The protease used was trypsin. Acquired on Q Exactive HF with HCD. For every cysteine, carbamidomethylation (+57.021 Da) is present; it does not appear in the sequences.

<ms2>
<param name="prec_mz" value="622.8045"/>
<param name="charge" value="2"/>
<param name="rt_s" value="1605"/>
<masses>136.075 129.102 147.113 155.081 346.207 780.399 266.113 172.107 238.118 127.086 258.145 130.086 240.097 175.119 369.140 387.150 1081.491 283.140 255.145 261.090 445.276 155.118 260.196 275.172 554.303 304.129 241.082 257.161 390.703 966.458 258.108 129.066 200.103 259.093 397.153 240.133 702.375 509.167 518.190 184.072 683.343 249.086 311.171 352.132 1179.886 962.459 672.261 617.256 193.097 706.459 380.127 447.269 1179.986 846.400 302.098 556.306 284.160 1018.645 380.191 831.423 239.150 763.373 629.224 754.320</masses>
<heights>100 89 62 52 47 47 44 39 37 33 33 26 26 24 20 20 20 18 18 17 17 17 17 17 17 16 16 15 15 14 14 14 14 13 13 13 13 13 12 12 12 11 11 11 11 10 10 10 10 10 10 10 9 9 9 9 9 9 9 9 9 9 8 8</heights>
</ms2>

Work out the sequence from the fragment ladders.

The 2+ precursor ion, m/z 622.8045, has neutral mass 1243.594 Da.

The y ladder begins at 19.018 (water plus a proton) and is read from the C-terminus:
y1 147.113: +128.095 = K
y2 275.172: +128.059 = Q
y3 346.207: +71.035 = A
y4 445.276: +99.069 = V
y6 702.375: +257.099 = a gap (could be A + W, or C(+57.02) + P, or E + Q, in either order)
y7 831.423: +129.048 = E
y8 962.459: +131.036 = M
Subtract the last y ion from the whole peptide (MH+): 282.14 = residues left unassigned

The b ions, taken from the N-terminus, build up from a proton (1.007):
b 155.081: +154.074 = a gap (could be G + P, in either order)
b 283.140: +128.059 = Q
b 672.261: +389.121 = residues left unassigned

Given the precursor mass, the b ion at 672.261 and the y ion at 702.375 break bonds that are 129.03 apart: E
Given the precursor mass, the b ion at 672.261 and the y ion at 445.276 break bonds that are 128.07 apart: Q

Partial sequence: <154.074>QMEEQVAQK.

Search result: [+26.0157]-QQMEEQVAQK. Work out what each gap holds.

154.074 = [+26.0157]-Q (calculated 154.074)
Total: 1243.587 Da calculated, 1243.594 Da from the precursor.

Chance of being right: 90%
Fragment ions: a1 (127.086) | y1-H2O (129.102) | y1-NH3 (130.086) | y1 (147.113) | b1 (155.081) | a2 (255.145) | y2-H2O (257.161) | y2-NH3 (258.145) | b2-NH3 (266.113) | y2 (275.172) | b2 (283.140) | y3 (346.207) | int(EEQ-H2O) (369.140) | int(EEQ) (387.150) | b3-NH3 (397.153) | y4 (445.276) | int(QMEE) (518.190) | y5-NH3 (556.306) | b5 (672.261) | y6 (702.375) | y7 (831.423) | y8 (962.459)